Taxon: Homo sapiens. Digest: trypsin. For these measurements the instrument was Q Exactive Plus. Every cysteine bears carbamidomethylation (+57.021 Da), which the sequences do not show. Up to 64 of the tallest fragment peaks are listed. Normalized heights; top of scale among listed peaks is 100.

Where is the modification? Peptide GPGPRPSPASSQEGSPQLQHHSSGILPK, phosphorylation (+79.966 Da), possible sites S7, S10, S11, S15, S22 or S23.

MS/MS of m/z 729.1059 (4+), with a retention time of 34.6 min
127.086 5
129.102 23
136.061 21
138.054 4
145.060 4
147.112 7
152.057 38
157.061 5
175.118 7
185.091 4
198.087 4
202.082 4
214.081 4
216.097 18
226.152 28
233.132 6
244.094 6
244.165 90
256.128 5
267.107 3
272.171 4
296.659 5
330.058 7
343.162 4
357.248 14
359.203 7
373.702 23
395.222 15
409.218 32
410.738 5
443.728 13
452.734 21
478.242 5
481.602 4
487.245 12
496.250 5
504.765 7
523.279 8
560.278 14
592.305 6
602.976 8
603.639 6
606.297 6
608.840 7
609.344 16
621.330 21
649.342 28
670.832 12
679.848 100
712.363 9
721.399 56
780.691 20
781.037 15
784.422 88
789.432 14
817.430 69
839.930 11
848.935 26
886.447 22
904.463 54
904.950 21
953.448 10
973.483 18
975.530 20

The peptide is GPGPRPSPASSQEGS(+79.97)PQLQHHSSGILPK, with the modification on S15. The site that agrees with b11^2 at 496.250 and b12^2 at 560.278 is S15 and not S11. With the modification on S15 there is a fit to b10^2 at 452.734, b12^2 at 560.278 and b10 at 904.463; with it on S10 there is not. Localization to S15 is in line with y11^2 at 608.840, y13^2 at 721.399 and y9 at 975.530; localization to S22 is not.

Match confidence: 99%
Explained peaks: 244.165 [y2], 784.422 [y15-98^2], 817.430 [b9], 721.399 [y13^2], 904.463 [b10], 409.218 [b9^2], 226.152 [y2-18], 649.342 [b7], 848.935 [y16-98^2], 373.702 [b8^2], 129.102 [y1-18], 886.447 [b10-18], 452.734 [b10^2], 975.530 [y9], 216.097 [SQ internal], 973.483 [b11-18], 789.432 [a9], 357.248 [y3], 560.278 [b12^2], 443.728 [b10-18^2], 487.245 [b11-18^2], 953.448 [y17-17^2], 608.840 [y11^2], 147.112 [y1], 233.132 [b5^2], 496.250 [b11^2], 127.086 [a2], 410.738 [y8-18^2], 256.128 [SPA internal], 343.162 [SPAS internal], 198.087 [SQ-18 internal], 185.091 [PS internal], 145.060 [SG internal]